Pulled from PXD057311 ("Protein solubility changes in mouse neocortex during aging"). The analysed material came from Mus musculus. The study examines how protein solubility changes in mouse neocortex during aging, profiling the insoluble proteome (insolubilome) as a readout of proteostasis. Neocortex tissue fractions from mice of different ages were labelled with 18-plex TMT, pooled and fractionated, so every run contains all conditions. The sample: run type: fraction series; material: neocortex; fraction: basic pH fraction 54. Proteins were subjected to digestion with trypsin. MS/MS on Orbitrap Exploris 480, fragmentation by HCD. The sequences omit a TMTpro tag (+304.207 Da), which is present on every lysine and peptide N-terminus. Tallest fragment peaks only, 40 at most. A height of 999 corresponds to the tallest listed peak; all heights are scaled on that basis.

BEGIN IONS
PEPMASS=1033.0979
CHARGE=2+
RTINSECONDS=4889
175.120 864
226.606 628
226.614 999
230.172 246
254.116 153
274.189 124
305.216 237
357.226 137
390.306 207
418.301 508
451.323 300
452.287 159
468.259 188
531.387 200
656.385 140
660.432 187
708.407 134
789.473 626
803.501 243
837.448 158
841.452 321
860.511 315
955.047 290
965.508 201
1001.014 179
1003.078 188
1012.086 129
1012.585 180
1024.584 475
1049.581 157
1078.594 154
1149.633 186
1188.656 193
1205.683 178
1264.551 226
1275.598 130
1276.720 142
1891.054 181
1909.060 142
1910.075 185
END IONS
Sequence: IIEEAPAPGINPEVRR
How sure: probable
Mods: only the fixed ones | Calculated monoisotopic mass: 2064.1652 Da | Intensity explained: 40% | Cleavages seen: 7 of 15 | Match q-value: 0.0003 | Species: Mus musculus | Order not fixed by the main ion series: P6-N11, P12-R15
Assigned peaks:
175.120 y1+
305.216 whole tag
390.306 a1+
418.301 b1+
531.387 b2+
656.385 y5+
660.432 b3+
789.473 b4+
860.511 b5+
1024.584 p-NH3++
1188.656 y11-NH3+
1205.683 y11+
1276.720 y12+